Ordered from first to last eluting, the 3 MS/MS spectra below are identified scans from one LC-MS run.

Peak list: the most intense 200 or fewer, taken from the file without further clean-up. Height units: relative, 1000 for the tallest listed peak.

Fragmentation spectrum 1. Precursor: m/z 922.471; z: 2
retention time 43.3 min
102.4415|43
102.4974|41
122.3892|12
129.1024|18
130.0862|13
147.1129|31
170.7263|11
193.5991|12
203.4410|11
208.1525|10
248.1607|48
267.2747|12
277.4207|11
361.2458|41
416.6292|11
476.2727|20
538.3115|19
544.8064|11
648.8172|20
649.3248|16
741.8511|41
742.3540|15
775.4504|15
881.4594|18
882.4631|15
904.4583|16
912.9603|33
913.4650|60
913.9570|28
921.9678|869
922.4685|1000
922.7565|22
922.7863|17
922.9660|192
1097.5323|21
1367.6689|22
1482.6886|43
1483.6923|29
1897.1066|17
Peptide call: RGPNISQQSEQAADLTK picked at isotope +1 0.99
Explained peaks:
  129.1024 y1-H2O
  130.0862 y1-NH3
  147.1129 y1
  248.1607 y2
  361.2458 y3
  476.2727 y4
  538.3115 b5
  648.8172 b12++
  649.3248 b12++ isotope
  741.8511 b14++
  742.3540 b14++ isotope
  881.4594 b8
  882.4631 b8 isotope
  912.9603 prec-H2O++
  913.4650 prec-NH3++
  921.9678 prec++
  922.4685 prec++ isotope
  922.9660 prec++ 2nd isotope
  1097.5323 b10
  1367.6689 b13
  1482.6886 b14
  1483.6923 b14 isotope

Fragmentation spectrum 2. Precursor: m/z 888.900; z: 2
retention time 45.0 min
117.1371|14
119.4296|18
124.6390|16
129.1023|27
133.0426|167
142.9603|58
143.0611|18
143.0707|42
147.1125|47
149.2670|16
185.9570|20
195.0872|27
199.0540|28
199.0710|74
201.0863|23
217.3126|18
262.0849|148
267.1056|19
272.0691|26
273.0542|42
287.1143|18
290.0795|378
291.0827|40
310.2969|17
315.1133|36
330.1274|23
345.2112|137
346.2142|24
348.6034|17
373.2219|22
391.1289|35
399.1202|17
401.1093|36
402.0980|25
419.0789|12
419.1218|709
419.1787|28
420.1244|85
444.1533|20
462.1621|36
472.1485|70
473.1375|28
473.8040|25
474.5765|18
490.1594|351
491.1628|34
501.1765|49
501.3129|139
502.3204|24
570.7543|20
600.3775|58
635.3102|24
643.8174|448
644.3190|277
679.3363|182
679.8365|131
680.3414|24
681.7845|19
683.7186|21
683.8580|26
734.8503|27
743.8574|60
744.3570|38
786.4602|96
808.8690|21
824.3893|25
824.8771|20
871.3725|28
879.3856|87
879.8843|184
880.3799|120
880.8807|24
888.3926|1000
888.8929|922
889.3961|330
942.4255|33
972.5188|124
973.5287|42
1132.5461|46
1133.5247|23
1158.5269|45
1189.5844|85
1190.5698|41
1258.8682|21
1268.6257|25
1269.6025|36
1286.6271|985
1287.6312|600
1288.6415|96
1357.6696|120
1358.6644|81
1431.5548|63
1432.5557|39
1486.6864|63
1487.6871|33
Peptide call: C(cam)EEAPGC(cam)GEWVRPTK picked at isotope +1 0.99
Explained peaks:
  129.1023 y1-H2O
  133.0426 a1
  147.1125 y1
  201.0863 internal EA
  262.0849 a2
  272.0691 b2-H2O
  290.0795 b2
  291.0827 b2 isotope
  315.1133 internal PGC(cam)
  330.1274 internal EEA
  345.2112 y3
  346.2142 y3 isotope
  391.1289 a3
  401.1093 b3-H2O
  419.1218 b3
  420.1244 b3 isotope
  462.1621 a4
  472.1485 b4-H2O
  490.1594 b4
  491.1628 b4 isotope
  501.1765 internal PGC(cam)GE
  501.3129 y4
  502.3204 y4 isotope
  600.3775 y5
  635.3102 y11-NH3++
  643.8174 y11++
  644.3190 y11++ isotope
  679.3363 y12++
  679.8365 y12++ isotope
  680.3414 y12++ 2nd isotope
  734.8503 y13-H2O++
  743.8574 y13++
  744.3570 y13++ isotope
  786.4602 y6
  879.3856 prec-H2O++
  879.8843 prec-NH3++
  880.3799 prec-NH3++ isotope
  880.8807 prec-NH3++ 2nd isotope
  888.3926 prec++
  888.8929 prec++ isotope
  889.3961 prec++ 2nd isotope
  972.5188 y8
  973.5287 y8 isotope
  1132.5461 y9
  1189.5844 y10
  1268.6257 y11-H2O
  1269.6025 y11-NH3
  1286.6271 y11
  1287.6312 y11 isotope
  1288.6415 y11 2nd isotope
  1357.6696 y12
  1358.6644 y12 isotope

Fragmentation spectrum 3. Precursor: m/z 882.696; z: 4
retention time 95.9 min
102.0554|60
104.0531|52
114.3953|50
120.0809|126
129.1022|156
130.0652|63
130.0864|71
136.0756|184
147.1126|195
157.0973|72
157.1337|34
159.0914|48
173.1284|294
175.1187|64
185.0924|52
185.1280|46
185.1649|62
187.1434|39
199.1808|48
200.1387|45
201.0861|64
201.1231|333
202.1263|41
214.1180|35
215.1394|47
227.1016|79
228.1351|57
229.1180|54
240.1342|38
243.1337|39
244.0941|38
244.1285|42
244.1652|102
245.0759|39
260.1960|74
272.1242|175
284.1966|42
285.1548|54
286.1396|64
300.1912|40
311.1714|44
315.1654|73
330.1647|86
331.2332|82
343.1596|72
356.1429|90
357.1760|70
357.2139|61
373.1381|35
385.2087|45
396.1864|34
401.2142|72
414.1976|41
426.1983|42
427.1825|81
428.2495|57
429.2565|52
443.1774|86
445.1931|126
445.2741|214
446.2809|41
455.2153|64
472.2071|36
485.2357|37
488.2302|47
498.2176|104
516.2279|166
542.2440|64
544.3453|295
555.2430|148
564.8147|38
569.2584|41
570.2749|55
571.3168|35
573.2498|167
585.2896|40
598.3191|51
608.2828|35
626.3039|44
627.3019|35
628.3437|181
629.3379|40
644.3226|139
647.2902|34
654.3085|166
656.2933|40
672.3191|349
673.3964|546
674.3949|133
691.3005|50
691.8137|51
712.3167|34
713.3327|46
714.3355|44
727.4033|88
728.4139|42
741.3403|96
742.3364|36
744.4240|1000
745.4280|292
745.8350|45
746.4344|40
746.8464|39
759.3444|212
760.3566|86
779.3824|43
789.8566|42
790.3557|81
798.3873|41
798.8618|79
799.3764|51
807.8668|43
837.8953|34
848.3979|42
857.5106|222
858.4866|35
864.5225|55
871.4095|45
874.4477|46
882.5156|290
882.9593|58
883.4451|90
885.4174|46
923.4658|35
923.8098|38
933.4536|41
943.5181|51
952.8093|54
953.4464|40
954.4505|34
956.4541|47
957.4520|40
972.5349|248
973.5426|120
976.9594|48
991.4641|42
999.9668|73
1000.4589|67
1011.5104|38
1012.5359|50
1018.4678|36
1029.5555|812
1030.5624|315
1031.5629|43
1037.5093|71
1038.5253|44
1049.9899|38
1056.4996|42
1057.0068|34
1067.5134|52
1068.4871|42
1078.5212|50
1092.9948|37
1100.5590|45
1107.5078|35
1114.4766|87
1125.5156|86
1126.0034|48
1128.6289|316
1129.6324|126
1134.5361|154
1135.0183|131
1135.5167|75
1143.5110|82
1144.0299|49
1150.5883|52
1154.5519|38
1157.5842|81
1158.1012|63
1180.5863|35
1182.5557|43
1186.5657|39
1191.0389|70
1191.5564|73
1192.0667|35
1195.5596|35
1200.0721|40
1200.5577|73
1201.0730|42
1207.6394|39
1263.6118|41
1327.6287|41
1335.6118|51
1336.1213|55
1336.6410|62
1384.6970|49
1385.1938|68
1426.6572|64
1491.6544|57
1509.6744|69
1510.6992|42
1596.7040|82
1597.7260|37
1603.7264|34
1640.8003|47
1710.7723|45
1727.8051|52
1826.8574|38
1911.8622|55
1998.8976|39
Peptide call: SLEDAGVSPEEVNYINAHATSTIVGDLAEVNALK picked at isotope +1 0.90 or SLEDAGVSPEEVN(deam)YINAHATSTIVGDLAEVNALK 0.05
The 1 Da shift has two readings: isotope or deamidation.
Explained peaks (best match):
  102.0554 imm. E
  129.1022 y1-H2O
  130.0864 y1-NH3
  136.0756 imm. Y
  147.1126 y1
  157.0973 internal GV
  157.1337 internal LA-CO
  173.1284 a2
  185.0924 internal SP
  185.1280 internal LA
  187.1434 internal TI-CO
  200.1387 internal IN-CO
  201.0861 internal AE
  201.1231 b2
  202.1263 b2 isotope
  214.1180 internal VN
  215.1394 internal TI
  227.1016 internal PE
  228.1351 internal IN
  229.1180 internal EV
  243.1337 internal LE
  244.0941 internal DAG
  244.1285 internal GVS
  245.0759 internal ED
  260.1960 y2
  272.1242 internal VGD
  285.1548 internal VNA
  286.1396 internal GDL
  315.1654 internal AGVS
  330.1647 b3
  331.2332 y3
  343.1596 internal EVN
  356.1429 internal PEE
  357.1760 internal GDLA
  385.2087 internal IVGD
  414.1976 internal AEVN
  427.1825 b4-H2O
  428.2495 y4-NH3
  443.1774 internal SPEE
  445.1931 b4
  445.2741 y4
  446.2809 y4 isotope
  455.2153 internal PEEV
  488.2302 a5
  498.2176 b5-H2O
  516.2279 b5
  544.3453 y5
  555.2430 b6-H2O
  564.8147 y11++
  569.2584 internal PEEVN
  573.2498 b6
  644.3226 a7
  654.3085 b7-H2O
  672.3191 b7
  673.3964 y6
  674.3949 y6 isotope
  727.4033 y7-NH3
  741.3403 b8-H2O
  744.4240 y7
  745.4280 y7 isotope
  746.4344 y7 2nd isotope
  759.3444 b8
  857.5106 y8
  923.4658 y26+++
  972.5349 y9
  973.5426 y9 isotope
  1012.5359 y10-NH3
  1029.5555 y10
  1030.5624 y10 isotope
  1031.5629 y10 2nd isotope
  1092.9948 b21++
  1114.4766 b11
  1128.6289 y11
  1129.6324 y11 isotope
  1134.5361 b22-H2O++
  1135.0183 b22-NH3++
  1135.5167 b22-NH3++ isotope
  1143.5110 b22++
  1191.5564 b23-NH3++
  1192.0667 b23-NH3++ isotope
  1195.5596 b12-H2O
  1200.0721 b23++
  1335.6118 b26++
  1336.1213 b26++ isotope
  1384.6970 y26++
  1385.1938 y26++ isotope
  1603.7264 b15

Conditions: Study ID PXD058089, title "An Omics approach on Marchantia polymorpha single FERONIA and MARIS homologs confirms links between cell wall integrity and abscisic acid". Sample: Marchantia polymorpha. The sample: run type: fraction series; material: thallus with rhizoids; pooled conditions: Tak-1, Tak-2, Mpfer-1, Mpmri-1; extract: strong cation exchange fractionation; fraction: SCX fraction 8. The protein sample was treated with trypsin for digestion. Fragmentation by HCD; spectra measured on Q Exactive Plus.